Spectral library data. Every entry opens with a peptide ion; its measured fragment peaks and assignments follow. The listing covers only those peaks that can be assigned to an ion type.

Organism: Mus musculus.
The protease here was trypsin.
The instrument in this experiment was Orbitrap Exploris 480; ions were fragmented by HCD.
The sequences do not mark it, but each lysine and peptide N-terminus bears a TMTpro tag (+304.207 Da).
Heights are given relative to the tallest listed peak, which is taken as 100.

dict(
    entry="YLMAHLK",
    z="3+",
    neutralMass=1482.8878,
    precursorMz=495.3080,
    peak_list=[(581.367, 100, "b2"), (712.408, 97, "b3"), (451.324, 81, "y1"), (783.447, 81, "b4"), (564.409, 79, "y2"), (468.282, 64, "b1"), (351.238, 18, "y3^2"), (701.469, 18, "y3"), (305.217, 17, "tag ion"), (440.287, 15, "a1"), (209.105, 10, "AH internal"), (772.506, 9, "y4"), (251.152, 9, "HL internal"), (553.372, 9, "a2"), (684.412, 9, "a3"), (223.157, 8, "HL-CO internal"), (755.451, 8, "a4"), (181.110, 7, "AH-CO internal"), (136.077, 6, "imm Y"), (920.507, 5, "b5"), (892.513, 4, "a5"), (903.549, 4, "y5"), (460.757, 4, "b5^2"), (322.190, 3, "AHL internal")]
)
Estimated probability: 99%

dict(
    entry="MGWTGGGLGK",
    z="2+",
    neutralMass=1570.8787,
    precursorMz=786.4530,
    peak_list=[(305.217, 100, "tag ion"), (436.259, 95, "b1"), (792.498, 91, "y6"), (508.346, 88, "y2"), (893.546, 86, "y7"), (493.281, 76, "b2"), (451.324, 72, "y1"), (679.362, 68, "b3"), (651.367, 64, "a3"), (1136.649, 60, "y9"), (951.477, 54, "b7"), (780.411, 53, "b4"), (408.263, 39, "a1"), (1064.563, 39, "b8"), (678.454, 38, "y4"), (735.477, 36, "y5"), (894.457, 32, "b6"), (621.431, 29, "y3"), (1036.569, 28, "a8"), (1121.584, 25, "b9"), (837.434, 24, "b5")]
)
Estimated probability: 99%

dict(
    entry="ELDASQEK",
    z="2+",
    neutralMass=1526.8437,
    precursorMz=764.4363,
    peak_list=[(662.374, 100, "b3"), (434.261, 75, "b1"), (451.324, 65, "y1"), (866.499, 60, "y5"), (795.460, 46, "y4"), (580.368, 44, "y2"), (820.445, 42, "b5"), (305.216, 40, "tag ion"), (1077.549, 38, "b7"), (733.412, 37, "b4"), (948.502, 30, "b6"), (1094.613, 30, "y7"), (547.346, 23, "b2"), (708.430, 22, "y3"), (981.525, 22, "y6"), (930.493, 17, "b6-H2O"), (406.266, 16, "a1")]
)
Estimated probability: 99%

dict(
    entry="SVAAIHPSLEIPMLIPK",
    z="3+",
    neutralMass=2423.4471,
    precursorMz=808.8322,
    peak_list=[(548.378, 100, "y2"), (633.395, 82, "b4"), (746.480, 50, "b5"), (451.324, 34, "y1"), (305.217, 33, "tag ion"), (562.358, 25, "b3"), (342.188, 21, "IPM internal"), (229.103, 21, "PM internal"), (883.539, 21, "b6"), (427.222, 19, "PSLE internal"), (442.274, 18, "b6^2"), (655.382, 12, "b10^2"), (185.094, 12, "PS internal"), (534.318, 12, "b8^2"), (201.125, 11, "SL internal"), (392.251, 11, "b1"), (235.121, 10, "HP internal"), (298.179, 10, "PSL internal"), (280.168, 9, "PSL-H2O internal"), (525.312, 8, "b8-H2O^2")]
)
Estimated probability: 99%

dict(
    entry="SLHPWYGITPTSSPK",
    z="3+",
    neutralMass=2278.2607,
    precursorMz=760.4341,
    peak_list=[(642.395, 100, "b3"), (548.378, 77, "y2"), (505.335, 44, "b2"), (920.546, 42, "y6"), (573.312, 41, "b7^2"), (321.701, 38, "b3^2"), (614.400, 37, "a3"), (256.147, 30, "PW-CO internal"), (284.142, 23, "PW internal"), (463.269, 22, "b5^2"), (722.443, 18, "y4"), (635.411, 17, "y3"), (451.324, 14, "y1"), (504.229, 14, "PWYG internal"), (544.801, 14, "b6^2"), (392.250, 13, "b1"), (370.228, 11, "b4^2"), (823.492, 10, "y5"), (1021.594, 10, "y7"), (447.207, 8, "PWY internal"), (171.114, 7, "GI internal"), (199.109, 7, "TP internal"), (477.340, 7, "a2"), (274.692, 5, "y2^2"), (1145.616, 5, "b7"), (629.855, 5, "b8^2"), (159.093, 5, "imm W"), (671.373, 4, "b9-H2O^2"), (305.217, 4, "tag ion"), (925.529, 4, "b5"), (487.325, 4, "b2-H2O"), (1191.703, 4, "y9")]
)
Estimated probability: 99%